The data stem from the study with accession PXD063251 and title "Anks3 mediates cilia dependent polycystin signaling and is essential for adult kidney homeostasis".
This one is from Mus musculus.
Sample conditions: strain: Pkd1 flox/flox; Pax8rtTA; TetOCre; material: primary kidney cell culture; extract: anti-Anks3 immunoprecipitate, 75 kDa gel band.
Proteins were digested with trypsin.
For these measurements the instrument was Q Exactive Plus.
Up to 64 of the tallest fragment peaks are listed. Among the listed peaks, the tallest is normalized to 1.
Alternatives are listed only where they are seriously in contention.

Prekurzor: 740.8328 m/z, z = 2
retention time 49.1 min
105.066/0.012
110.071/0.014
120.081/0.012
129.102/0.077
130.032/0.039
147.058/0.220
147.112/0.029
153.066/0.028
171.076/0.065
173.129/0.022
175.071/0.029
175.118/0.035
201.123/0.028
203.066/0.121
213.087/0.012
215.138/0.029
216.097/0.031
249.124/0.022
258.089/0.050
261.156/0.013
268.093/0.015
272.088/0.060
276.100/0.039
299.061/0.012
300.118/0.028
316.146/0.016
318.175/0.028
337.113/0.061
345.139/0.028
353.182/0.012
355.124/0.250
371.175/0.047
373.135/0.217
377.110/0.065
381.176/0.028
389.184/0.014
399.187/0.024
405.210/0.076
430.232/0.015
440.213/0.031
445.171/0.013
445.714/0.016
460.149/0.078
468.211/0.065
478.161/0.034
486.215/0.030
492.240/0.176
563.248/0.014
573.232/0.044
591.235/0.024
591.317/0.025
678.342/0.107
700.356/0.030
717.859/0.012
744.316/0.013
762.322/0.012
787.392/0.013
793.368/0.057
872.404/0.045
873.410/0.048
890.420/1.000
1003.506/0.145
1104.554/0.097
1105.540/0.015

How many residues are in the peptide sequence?
Length: 14 residues.

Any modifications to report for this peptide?
Yes, namely propionamide on C3.

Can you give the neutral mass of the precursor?
Taking the proton mass 1.00728 off the m/z and then multiplying by 2 gives 1479.651 Da.

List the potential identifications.
1. SDC[+71.0371]TLPDSVSSGNK (good)

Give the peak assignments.
- y1, 147.112
- y2, 261.156
- y3, 318.175
- y4, 405.210
- y5, 492.240
- y7, 678.342
- y8, 793.368
- y9, 890.420
- y9++, 445.714
- y10, 1003.506
- y11, 1104.554
- b2, 203.066
- b3, 377.110
- b4, 478.161
- y1-H2O, 129.102
- y9-H2O, 872.404
- b4-H2O, 460.149
- b5-H2O, 573.232
- a2, 175.071
- internal PD, 213.087
- internal TL, 215.138
- internal C[+71.0371]T-H2O, 258.089
- internal C[+71.0371]T, 276.100
- internal PDS, 300.118
- internal C[+71.0371]TL-H2O, 371.175
- internal C[+71.0371]TL, 389.184
- internal PDSV, 399.187
- y9-H2O 13C, 873.410